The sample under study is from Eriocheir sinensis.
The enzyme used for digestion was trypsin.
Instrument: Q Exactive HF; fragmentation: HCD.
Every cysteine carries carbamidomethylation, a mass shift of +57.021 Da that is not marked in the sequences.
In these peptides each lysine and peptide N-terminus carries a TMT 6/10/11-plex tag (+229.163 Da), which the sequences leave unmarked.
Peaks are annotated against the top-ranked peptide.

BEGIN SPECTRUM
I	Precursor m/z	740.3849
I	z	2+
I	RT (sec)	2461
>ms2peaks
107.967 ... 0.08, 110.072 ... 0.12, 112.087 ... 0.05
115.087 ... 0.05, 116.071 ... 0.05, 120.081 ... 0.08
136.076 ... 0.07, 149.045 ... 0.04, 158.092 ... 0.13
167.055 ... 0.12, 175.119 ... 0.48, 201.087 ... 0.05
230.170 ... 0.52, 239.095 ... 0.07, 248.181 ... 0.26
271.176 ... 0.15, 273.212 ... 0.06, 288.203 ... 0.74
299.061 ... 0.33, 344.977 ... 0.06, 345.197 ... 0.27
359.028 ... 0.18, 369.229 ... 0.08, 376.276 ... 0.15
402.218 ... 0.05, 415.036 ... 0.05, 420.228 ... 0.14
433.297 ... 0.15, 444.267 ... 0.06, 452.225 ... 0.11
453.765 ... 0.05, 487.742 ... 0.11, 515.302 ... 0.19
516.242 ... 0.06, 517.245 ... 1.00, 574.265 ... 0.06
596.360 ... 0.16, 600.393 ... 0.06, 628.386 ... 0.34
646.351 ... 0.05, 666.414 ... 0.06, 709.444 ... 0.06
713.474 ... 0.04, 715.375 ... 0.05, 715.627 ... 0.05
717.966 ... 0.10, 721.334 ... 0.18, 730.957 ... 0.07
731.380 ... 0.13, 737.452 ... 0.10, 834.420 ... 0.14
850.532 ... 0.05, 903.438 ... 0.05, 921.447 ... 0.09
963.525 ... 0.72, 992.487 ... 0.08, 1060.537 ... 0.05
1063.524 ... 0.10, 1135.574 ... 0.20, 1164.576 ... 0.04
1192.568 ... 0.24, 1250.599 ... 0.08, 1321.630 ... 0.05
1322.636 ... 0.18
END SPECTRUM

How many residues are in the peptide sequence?
12 amino acid residues.

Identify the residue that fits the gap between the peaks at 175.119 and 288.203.
The distance between the peaks is 113.084, which fits the residue mass of leucine or isoleucine (L/I), 113.084.

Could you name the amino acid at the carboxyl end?
R (arginine).

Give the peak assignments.
R-NH3 immonium = 112.087, F immonium = 120.081, y1-NH3 = 158.092, y1 = 175.119, internal-AE = 201.087, cleaved tag = 230.170, y2-NH3 = 271.176, y2 = 288.203, b1 = 345.197, b2 = 402.218, b3 = 517.245, b4 = 574.265, y6 = 646.351, b5 = 721.334, p-H2O(2+) = 731.380, b6 = 834.420, b7-H2O = 903.438, b7 = 921.447, y9 = 963.525, b8 = 992.487, y10-H2O = 1060.537, b9 = 1063.524, y11 = 1135.574, a10 = 1164.576, b10 = 1192.568

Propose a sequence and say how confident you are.
DGN(deam)GFISAAELR
Posterior probability: 99%

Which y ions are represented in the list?
y1, y2, y6, y9 and y11.